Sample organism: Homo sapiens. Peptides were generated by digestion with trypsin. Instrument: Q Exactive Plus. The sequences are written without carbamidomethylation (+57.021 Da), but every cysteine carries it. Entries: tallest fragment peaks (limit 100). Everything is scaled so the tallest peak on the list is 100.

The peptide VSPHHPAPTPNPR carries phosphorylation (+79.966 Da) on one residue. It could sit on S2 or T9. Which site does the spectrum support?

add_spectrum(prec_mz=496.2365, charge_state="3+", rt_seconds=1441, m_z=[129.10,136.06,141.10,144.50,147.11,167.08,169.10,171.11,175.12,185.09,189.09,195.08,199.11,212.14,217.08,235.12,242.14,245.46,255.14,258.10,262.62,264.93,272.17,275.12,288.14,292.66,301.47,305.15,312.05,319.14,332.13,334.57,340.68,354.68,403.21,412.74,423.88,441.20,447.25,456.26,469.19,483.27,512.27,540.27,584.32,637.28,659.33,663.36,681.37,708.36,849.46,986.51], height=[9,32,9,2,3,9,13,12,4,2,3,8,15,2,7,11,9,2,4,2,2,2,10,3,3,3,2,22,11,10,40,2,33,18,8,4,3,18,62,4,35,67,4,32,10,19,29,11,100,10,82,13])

Site assignment: S2 (VS(ph)PHHPAPTPNPR). Placement on S2 fits y6 at 681.37, y8 at 849.46 and y9 at 986.51; placement on T9 does not.

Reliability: 99%
Fragment ions: 175.12 y1 | 272.17 y2 | 483.27 y4 | 242.14 y4++ | 584.32 y5 | 292.66 y5++ | 681.37 y6 | 849.46 y8 | 986.51 y9 | 255.14 y2-NH3 | 663.36 y6-H2O | 169.10 b2-H3PO4 | 403.21 b4-H3PO4 | 540.27 b5-H3PO4 | 708.36 b7-H3PO4 | 354.68 b7-H3PO4++ | 171.11 int. PT-CO | 199.11 int. PT | 235.12 int. PH | 275.12 int. HH